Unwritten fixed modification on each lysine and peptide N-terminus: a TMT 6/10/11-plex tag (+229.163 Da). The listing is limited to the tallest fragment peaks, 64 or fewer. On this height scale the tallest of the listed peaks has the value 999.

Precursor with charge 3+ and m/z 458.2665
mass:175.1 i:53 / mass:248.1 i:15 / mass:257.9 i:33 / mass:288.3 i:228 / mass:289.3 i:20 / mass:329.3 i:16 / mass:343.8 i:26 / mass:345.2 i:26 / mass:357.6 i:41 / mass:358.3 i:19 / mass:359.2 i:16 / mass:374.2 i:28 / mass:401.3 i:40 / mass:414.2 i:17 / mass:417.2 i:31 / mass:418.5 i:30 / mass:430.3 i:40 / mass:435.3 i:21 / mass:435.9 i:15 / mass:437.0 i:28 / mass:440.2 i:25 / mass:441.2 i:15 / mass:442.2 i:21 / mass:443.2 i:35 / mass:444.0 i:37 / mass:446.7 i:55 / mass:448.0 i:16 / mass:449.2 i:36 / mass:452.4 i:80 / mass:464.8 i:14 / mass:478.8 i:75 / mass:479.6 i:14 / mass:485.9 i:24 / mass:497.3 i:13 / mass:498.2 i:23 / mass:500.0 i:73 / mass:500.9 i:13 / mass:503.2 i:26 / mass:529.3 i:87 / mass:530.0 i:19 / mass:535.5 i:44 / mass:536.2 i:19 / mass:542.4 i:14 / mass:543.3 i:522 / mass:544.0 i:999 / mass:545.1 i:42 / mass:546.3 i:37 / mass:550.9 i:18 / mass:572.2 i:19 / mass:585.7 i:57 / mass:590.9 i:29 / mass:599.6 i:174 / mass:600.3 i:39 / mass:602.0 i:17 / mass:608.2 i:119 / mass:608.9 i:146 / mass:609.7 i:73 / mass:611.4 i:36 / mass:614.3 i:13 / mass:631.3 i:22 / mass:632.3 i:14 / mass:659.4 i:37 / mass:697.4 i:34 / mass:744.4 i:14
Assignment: QRAELEELR
Confidence: 0.99
Chemical formula: C55[13C]4H102N17[15N]O19 | Theoretical neutral mass: 1371.7673 Da | Share of listed intensity explained: 31% | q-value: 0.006 | Source protein: Centrosomal protein of 131 kDa (CEP131, Q9UPN4) | Observed mass: 1371.778 Da | Residues whose order the peaks leave open: Q1-R2, A3-E4, L5-E6
Assigned peaks:
175.1 y1
288.3 y2
430.3 y7++
478.8 b6++
529.3 y4-NH3
543.3 b7++
599.6 b8++
659.4 y5

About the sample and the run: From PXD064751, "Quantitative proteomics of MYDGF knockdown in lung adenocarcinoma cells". The sample analysed here came from Homo sapiens. The study examines which biological processes MYDGF regulates in lung cells, following its identification as a candidate regulator in EGFR wild-type lung adenocarcinoma. Cells from a normal lung fibroblast line, an EGFR wild-type and an EGFR-mutant adenocarcinoma line were treated with control or MYDGF siRNA and compared by TMT 6-plex proteomics. All six runs are strong cation exchange fractions of one pooled TMT mix. Protease for the digest: trypsin. MS instrument: Orbitrap Fusion Lumos | fragmentation: CID. The fragment scans are low resolution (about ±0.5 m/z).